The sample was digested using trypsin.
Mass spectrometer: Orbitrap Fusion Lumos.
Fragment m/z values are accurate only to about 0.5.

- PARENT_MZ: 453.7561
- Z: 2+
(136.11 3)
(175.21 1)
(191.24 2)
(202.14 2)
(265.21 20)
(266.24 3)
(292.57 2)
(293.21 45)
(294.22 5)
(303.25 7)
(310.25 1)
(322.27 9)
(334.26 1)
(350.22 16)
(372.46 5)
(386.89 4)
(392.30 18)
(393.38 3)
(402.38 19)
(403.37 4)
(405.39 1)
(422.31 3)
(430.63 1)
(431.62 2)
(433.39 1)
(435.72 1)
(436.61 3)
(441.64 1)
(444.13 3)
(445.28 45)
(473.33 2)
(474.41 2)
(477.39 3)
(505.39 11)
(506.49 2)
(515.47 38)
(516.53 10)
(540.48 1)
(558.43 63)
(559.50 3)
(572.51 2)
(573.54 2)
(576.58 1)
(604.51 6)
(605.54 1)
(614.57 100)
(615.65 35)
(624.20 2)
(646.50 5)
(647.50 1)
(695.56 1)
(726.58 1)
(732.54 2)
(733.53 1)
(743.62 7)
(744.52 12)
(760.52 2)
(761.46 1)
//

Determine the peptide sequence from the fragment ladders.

The neutral mass is 905.498 Da for the 2+ precursor at m/z 453.7561.

y ions: C-terminus first, starting mass water plus a proton (19.018):
y2 303.25: +284.23 = possibly F + H, or H + M(+15.99), or K/Q + R
y3 402.38: +99.13 = V
y4 515.47: +113.09 = L/I
y5 614.57: +99.10 = V
y6 743.62: +129.05 = E
Step from the last y ion to MH+: 162.88 = Y

b series | from N-terminus | start H+ (1.007):
b2 293.21: +292.20 = possibly E + Y
b3 392.30: +99.09 = V
b4 505.39: +113.09 = L/I
b5 604.51: +99.12 = V
b6 732.54: +128.03 = K/Q
The whole peptide (MH+ - H2O) lies 155.95 above the last b ion, matching R

Matched to YEVLVQR, 905.497 Da calc. Telling L from I or K from Q takes more than these masses.

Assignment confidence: almost certain
Annotation:
| m/z | ion |
|---|---|
| 303.25 | y2 |
| 402.38 | y3 |
| 515.47 | y4 |
| 614.57 | y5 |
| 743.62 | y6 |
| 372.46 | y6^2+ |
| 293.21 | b2 |
| 392.30 | b3 |
| 505.39 | b4 |
| 604.51 | b5 |
| 732.54 | b6 |
| 265.21 | a2 |
| 477.39 | a4 |
| 393.38 | b3 isotope |
| 403.37 | y3 isotope |
| 506.49 | b4 isotope |
| 516.53 | y4 isotope |
| 605.54 | b5 isotope |
| 615.65 | y5 isotope |
| 733.53 | b6 isotope |